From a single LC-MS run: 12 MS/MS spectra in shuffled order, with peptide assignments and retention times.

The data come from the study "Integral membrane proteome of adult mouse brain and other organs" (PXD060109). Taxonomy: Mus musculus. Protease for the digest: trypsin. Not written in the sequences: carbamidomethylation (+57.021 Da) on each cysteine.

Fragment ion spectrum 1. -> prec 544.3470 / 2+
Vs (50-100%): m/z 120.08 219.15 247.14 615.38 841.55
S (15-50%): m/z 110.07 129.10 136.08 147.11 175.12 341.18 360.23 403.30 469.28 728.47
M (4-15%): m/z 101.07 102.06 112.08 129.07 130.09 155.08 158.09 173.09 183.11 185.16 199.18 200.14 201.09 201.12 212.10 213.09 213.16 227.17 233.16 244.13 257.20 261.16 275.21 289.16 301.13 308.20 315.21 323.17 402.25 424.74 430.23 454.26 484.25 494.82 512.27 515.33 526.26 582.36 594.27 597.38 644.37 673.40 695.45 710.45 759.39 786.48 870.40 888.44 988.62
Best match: VFLLPDKKK 0.99
Marked peaks: y(1) (147.11); y(2) (275.21); y(3) (403.30); y(5) (615.38); y(5)^2 (308.20); y(6) (728.47); y(7) (841.55); y(8) (988.62); y(8)^2 (494.82); b(2) (247.14); b(3) (360.23); y(1)-18 (129.10); y(1)-17 (130.09); y(2)-18 (257.20); y(5)-18 (597.38); y(6)-18 (710.45); a(2) (219.15); int LL-28 (199.18); int PD (213.09); int LL (227.17); int FL-28 (233.16); int DK (244.13); int FL (261.16); int PDK (341.18); int LPDK (454.26); int PDKK (469.28); imm(F) (120.08)
Recorded at 55.9 min

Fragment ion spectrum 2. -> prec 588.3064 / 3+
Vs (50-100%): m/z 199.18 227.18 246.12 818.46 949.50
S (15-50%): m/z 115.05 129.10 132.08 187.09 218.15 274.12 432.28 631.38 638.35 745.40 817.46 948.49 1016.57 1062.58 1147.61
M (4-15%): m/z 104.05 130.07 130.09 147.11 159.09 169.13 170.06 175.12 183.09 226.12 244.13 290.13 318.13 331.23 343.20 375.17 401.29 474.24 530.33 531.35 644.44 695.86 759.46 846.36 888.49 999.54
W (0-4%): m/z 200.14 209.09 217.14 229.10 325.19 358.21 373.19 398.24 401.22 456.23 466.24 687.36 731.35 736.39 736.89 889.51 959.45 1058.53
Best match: SWVDKMQEDLVTLAK 0.99
Marked peaks: y(1) (147.11); y(2) (218.15); y(3) (331.23); y(4) (432.28); y(5) (531.35); y(6) (644.44); y(7) (759.46); y(8) (888.49); y(9) (1016.57); y(10) (1147.61); y(11)^2 (638.35); y(12)^2 (695.86); y(13)^2 (745.40); b(2) (274.12); b(3) (373.19); y(1)-18 (129.10); y(1)-17 (130.09); y(2)-18 (200.14); y(9)-17 (999.54); y(13)-18^2 (736.39); y(13)-17^2 (736.89); a(2) (246.12); int VDK (343.20); int DKM (375.17); int VDKM (474.24); imm(M) (104.05); imm(W) (159.09)
Probable co-eluting peptide: ILMWTELIR (2+, m/z 587.84): y(1) (175.12); b(2) (227.18); b(3) (358.21); y(3) (401.29); y(4) (530.33); y(5) (631.38); y(6) (817.46); y(7) (948.49)
Recorded at 132.6 min

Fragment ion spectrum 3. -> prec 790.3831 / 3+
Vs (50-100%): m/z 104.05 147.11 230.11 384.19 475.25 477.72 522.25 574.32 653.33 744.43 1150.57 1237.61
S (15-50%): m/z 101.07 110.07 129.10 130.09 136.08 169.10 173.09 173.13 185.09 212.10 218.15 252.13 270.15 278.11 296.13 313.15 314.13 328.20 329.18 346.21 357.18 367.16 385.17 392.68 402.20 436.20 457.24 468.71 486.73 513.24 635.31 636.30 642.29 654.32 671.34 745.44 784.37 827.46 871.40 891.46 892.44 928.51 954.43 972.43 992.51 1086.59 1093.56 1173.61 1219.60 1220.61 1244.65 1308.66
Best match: QTTAPATMSTAASGTTM(ox)GLVEQAK 0.99
Marked peaks: y(1) (147.11); y(2) (218.15); y(3) (346.21); y(4) (475.25); y(5) (574.32); y(7) (744.43); y(8) (891.46); y(9) (992.51); y(10) (1093.56); y(11) (1150.57); y(12) (1237.61); b(2) (230.11); b(4) (402.20); b(7) (671.34); y(1)-18 (129.10); y(1)-17 (130.09); y(3)-18 (328.20); y(3)-17 (329.18); y(4)-18 (457.24); y(8)-64 (827.46); y(9)-64 (928.51); y(11)-64 (1086.59); y(12)-64 (1173.61); y(12)-18 (1219.60); y(13)-64 (1244.65); b(2)-18 (212.10); b(3)-18 (313.15); b(3)-17 (314.13); b(4)-18 (384.19); b(4)-17 (385.17); b(7)-18 (653.33); b(9)-18 (871.40); a(1) (101.07); int AP (169.10); int TA (173.09); int TAP-18 (252.13); int TAP (270.15); int VEQ (357.18); imm(M) (104.05); y(12)-18 iso1 (1220.61)
Recorded at 79.9 min

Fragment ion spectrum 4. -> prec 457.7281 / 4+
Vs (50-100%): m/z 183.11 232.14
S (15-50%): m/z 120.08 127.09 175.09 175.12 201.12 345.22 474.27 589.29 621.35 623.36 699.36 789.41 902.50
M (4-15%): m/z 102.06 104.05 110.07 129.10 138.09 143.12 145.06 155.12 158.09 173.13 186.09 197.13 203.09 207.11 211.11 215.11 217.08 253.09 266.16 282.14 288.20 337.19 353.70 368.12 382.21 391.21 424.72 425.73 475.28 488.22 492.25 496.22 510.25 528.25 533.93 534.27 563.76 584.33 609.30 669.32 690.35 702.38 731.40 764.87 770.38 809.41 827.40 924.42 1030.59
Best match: EVAMDDHKLSLDELGR 0.99
Marked peaks: y(1) (175.12); y(2) (232.14); y(3) (345.22); y(4) (474.27); y(5) (589.29); y(6) (702.38); y(7) (789.41); y(8) (902.50); y(9) (1030.59); y(10)^2 (584.33); y(12)^2 (699.36); y(13)^2 (764.87); y(13)^3 (510.25); y(14)^3 (533.93); b(10)^2 (563.76); b(15)^2 (827.40); y(1)-17 (158.09); y(2)-17 (215.11); y(12)-18^2 (690.35); b(2)-18 (211.11); b(3)-18 (282.14); a(1) (102.06); a(2) (201.12); int AM-28 (175.09); int AM (203.09); int DH (253.09); int HK (266.16); int DDH (368.12); int DDHK (496.22); imm(M) (104.05); imm(H) (110.07); y(14)^3 iso1 (534.27)
Recorded at 85.2 min

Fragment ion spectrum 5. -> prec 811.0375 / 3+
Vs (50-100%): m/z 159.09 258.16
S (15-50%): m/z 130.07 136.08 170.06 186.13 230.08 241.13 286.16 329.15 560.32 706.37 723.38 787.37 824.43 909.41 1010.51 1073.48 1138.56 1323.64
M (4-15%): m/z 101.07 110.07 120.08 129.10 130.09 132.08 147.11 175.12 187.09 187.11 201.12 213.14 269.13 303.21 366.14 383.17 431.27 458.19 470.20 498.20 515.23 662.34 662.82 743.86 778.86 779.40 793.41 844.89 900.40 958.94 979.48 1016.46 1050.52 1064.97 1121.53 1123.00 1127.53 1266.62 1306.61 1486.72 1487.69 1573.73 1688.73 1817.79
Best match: WVNDVEDSYGQQWTYEQRK 0.99
Marked peaks: y(1) (147.11); y(2) (303.21); y(3) (431.27); y(4) (560.32); y(5) (723.38); y(6) (824.43); y(7) (1010.51); y(8) (1138.56); y(9) (1266.62); y(10) (1323.64); y(10)^2 (662.34); y(11) (1486.72); y(11)^2 (743.86); y(12) (1573.73); y(12)^2 (787.37); y(13)^2 (844.89); y(14) (1817.79); y(14)^2 (909.41); y(15)^2 (958.94); y(16)^2 (1016.46); y(17)^2 (1073.48); y(18)^2 (1123.00); b(2) (286.16); b(4) (515.23); y(1)-18 (129.10); y(1)-17 (130.09); y(8)-17 (1121.53); y(10)-17 (1306.61); y(12)-17^2 (778.86); y(14)-18^2 (900.40); y(17)-17^2 (1064.97); b(3)-17 (383.17); b(4)-17 (498.20); a(2) (258.16); int ND (230.08); int VND (329.15); int NDVE (458.19); imm(Q) (101.07); imm(Y) (136.08); imm(W) (159.09)
Recorded at 91.7 min

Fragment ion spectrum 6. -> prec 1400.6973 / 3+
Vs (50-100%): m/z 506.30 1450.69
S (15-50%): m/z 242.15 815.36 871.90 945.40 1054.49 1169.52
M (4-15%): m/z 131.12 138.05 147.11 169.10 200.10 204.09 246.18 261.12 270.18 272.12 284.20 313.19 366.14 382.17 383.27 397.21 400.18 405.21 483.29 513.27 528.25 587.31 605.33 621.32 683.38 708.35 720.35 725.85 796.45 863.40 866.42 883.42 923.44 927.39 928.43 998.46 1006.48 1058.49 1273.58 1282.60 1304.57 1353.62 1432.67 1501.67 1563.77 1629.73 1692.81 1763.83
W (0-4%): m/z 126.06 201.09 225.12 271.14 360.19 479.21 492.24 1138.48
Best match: LQYSLDYDFQNNQLLVGIIQAAELPALDMGGTSDPYVK 0.99
Marked peaks: y(1) (147.11); y(2) (246.18); y(4) (506.30); y(5) (621.32); y(6) (708.35); y(8) (866.42); y(9) (923.44); y(10) (1054.49); y(11) (1169.52); y(12) (1282.60); y(13) (1353.62); y(14) (1450.69); y(14)^2 (725.85); y(15) (1563.77); y(16) (1692.81); y(17) (1763.83); b(2) (242.15); b(3) (405.21); b(4) (492.24); b(5) (605.33); b(6) (720.35); b(7) (883.42); b(10) (1273.58); b(12) (1501.67); b(13) (1629.73); y(14)-18 (1432.67); b(2)-17 (225.12); b(5)-18 (587.31); int PA (169.10); int QA (200.10); int AE (201.09); int PY (261.12); int LVG (270.18); int QAA (271.14); int AAE (272.12); int GII (284.20); int IQA (313.19); int PYV (360.19); int LLVG (383.27); int PALD (397.21); int QAAE (400.18); int YSLD (479.21); int PALDM (528.25)
Recorded at 146.6 min

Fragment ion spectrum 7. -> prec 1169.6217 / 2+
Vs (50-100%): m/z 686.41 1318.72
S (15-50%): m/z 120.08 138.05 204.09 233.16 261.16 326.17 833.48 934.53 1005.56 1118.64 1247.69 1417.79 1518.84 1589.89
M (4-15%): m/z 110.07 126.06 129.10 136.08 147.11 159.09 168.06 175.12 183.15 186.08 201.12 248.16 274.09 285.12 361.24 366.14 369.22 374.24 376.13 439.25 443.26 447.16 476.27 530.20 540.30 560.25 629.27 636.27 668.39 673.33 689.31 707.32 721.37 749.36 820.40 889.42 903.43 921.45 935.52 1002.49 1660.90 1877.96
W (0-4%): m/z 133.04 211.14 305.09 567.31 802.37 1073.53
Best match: FLLSGCAATVAELATFPLDLTK 0.99
Marked peaks: y(1) (147.11); y(2) (248.16); y(3) (361.24); y(4) (476.27); y(6) (686.41); y(7) (833.48); y(8) (934.53); y(9) (1005.56); y(10) (1118.64); y(11) (1247.69); y(12) (1318.72); y(13) (1417.79); y(14) (1518.84); y(15) (1589.89); y(16) (1660.90); y(18) (1877.96); b(2) (261.16); b(3) (374.24); b(7) (749.36); b(8) (820.40); b(9) (921.45); y(1)-18 (129.10); y(6)-18 (668.39); b(4)-18 (443.26); b(9)-18 (903.43); b(11)-18 (1073.53); a(2) (233.16); a(7) (721.37); int PL-28 (183.15); int LS (201.12); int PL (211.14); int SGC (305.09); int PLD (326.17); int SGCA (376.13); int PLDL (439.25); int PLDLT (540.30); imm(F) (120.08); imm(C(cam)) (133.04)
Recorded at 143.1 min

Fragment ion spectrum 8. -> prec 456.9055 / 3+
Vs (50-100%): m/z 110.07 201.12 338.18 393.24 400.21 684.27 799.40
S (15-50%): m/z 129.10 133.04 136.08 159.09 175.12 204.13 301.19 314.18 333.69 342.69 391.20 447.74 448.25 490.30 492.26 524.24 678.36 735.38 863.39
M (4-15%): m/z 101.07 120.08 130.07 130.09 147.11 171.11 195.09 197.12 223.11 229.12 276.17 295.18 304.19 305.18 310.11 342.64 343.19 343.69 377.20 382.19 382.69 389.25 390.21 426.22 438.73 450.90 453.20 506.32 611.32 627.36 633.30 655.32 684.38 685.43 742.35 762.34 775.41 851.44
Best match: RVHLTEDQWGK 0.99
Marked peaks: y(1) (147.11); y(2) (204.13); y(3) (390.21); y(5) (633.30); y(6) (762.34); y(7) (863.39); b(3) (393.24); b(3)^2 (197.12); b(4) (506.32); b(5)^2 (304.19); b(7) (851.44); b(7)^2 (426.22); y(1)-18 (129.10); y(1)-17 (130.09); b(2)-17^2 (120.08); b(5)-18^2 (295.18); prec-18^3 (450.90); imm(Q) (101.07); imm(H) (110.07); imm(W) (159.09)
Recorded at 49.0 min

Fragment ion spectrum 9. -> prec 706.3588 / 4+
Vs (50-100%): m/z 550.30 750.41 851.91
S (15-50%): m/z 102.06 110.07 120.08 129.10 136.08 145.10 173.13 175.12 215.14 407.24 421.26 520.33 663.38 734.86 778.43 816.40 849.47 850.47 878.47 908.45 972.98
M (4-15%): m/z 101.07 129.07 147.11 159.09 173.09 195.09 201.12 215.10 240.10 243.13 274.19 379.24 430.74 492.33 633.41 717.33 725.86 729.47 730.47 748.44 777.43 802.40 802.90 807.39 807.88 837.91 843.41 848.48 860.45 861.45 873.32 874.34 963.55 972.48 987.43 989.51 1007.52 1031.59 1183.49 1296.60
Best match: LGVHILDTCSRDTYALEQSLEFVR 0.99
Marked peaks: y(1) (175.12); y(2) (274.19); y(3) (421.26); y(4) (550.30); y(5) (663.38); y(6) (750.41); y(7) (878.47); y(8) (1007.52); b(4) (407.24); b(5) (520.33); b(6) (633.41); b(7) (748.44); b(13)^2 (734.86); b(14)^2 (816.40); b(15)^2 (851.91); b(16)^2 (908.45); b(17)^2 (972.98); y(7)-17 (861.45); y(7)-18^2 (430.74); y(8)-18 (989.51); b(13)-18^2 (725.86); b(14)-18^2 (807.39); b(14)-17^2 (807.88); a(4) (379.24); a(5) (492.33); int SL-28 (173.13); int SL (201.12); int LE-28 (215.14); int LE (243.13); imm(Q) (101.07); imm(E) (102.06); imm(H) (110.07); imm(F) (120.08); imm(Y) (136.08)
Recorded at 128.3 min

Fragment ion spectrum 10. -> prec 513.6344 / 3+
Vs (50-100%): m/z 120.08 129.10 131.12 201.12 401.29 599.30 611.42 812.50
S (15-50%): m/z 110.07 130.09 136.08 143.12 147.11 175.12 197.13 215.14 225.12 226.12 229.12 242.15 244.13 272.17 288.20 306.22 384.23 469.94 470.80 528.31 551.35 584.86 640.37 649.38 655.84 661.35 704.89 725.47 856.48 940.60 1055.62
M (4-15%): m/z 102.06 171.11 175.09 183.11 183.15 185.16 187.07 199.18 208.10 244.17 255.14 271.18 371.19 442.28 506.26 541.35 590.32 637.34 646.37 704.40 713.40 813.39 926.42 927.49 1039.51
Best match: LQELDKSNPILLR 0.99
Marked peaks: y(1) (175.12); y(2) (288.20); y(3) (401.29); y(5) (611.42); y(5)^2 (306.22); y(6) (725.47); y(7) (812.50); y(8) (940.60); y(8)^2 (470.80); y(9) (1055.62); y(9)^2 (528.31); y(10)^2 (584.86); y(11)^2 (649.38); b(2) (242.15); b(3) (371.19); b(5) (599.30); y(2)-17 (271.18); y(11)-18^2 (640.37); y(12)-18^2 (704.40); y(12)-17^2 (704.89); b(2)-17 (225.12); int LD-28 (201.12); int LD (229.12); int DK (244.13); imm(E) (102.06)
Recorded at 83.9 min

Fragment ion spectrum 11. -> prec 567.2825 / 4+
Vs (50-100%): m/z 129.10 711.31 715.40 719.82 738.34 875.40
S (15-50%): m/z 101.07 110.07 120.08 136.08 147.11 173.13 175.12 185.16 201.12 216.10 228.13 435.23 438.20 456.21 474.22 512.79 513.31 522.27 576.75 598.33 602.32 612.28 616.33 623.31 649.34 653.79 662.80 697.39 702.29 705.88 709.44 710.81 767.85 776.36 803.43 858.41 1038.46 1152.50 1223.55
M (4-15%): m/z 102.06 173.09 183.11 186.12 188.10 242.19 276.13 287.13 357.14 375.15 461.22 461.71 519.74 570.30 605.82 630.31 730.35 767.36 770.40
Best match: IKSGETVINTANYHDTSPYR 0.99
Marked peaks: y(1) (175.12); y(3) (435.23); y(4) (522.27); y(5) (623.31); y(6) (738.34); y(7) (875.40); y(7)^2 (438.20); y(8) (1038.46); y(8)^2 (519.74); y(9) (1152.50); y(9)^2 (576.75); y(10) (1223.55); y(10)^2 (612.28); y(11)^2 (662.80); y(12)^2 (719.82); y(13)^2 (776.36); b(2) (242.19); b(6) (616.33); b(7) (715.40); y(11)-18^2 (653.79); y(12)-18^2 (710.81); y(12)-17^2 (711.31); y(13)-18^2 (767.36); y(13)-17^2 (767.85); b(7)-18 (697.39); b(12)-18^2 (605.82); int TA (173.09); int TV-28 (173.13); int TV-18 (183.11); int NT-28 (188.10); int TV (201.12); int NT (216.10); int IN (228.13); int NTA (287.13); int SGET (375.15); imm(E) (102.06); imm(H) (110.07); imm(Y) (136.08)
Recorded at 62.9 min

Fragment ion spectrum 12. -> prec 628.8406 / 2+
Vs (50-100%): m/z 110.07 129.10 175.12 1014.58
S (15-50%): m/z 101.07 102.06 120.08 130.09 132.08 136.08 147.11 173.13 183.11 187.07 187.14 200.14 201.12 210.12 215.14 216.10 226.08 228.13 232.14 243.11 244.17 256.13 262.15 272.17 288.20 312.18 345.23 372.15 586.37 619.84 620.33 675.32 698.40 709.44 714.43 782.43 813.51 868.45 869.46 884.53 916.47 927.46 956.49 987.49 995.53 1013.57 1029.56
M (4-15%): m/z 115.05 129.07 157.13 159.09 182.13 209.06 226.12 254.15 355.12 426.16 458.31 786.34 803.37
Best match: QVILQWNNNK 0.95
Marked peaks: y(1) (147.11); y(5) (675.32); y(6) (803.37); y(7) (916.47); b(2) (228.13); y(1)-18 (129.10); y(1)-17 (130.09); b(2)-18 (210.12); a(1) (101.07); a(2) (200.14); prec-18^2 (619.84); prec-17^2 (620.33); imm(W) (159.09)
Probable co-eluting peptide: NQEAVQQLLGR (2+, m/z 628.34): y(1) (175.12); y(2) (232.14); b(2) (243.11); y(3) (345.23); b(3) (372.15); y(4) (458.31); y(5) (586.37); y(6) (714.43); y(8) (884.53); y(9) (1013.57)
Recorded at 78.8 min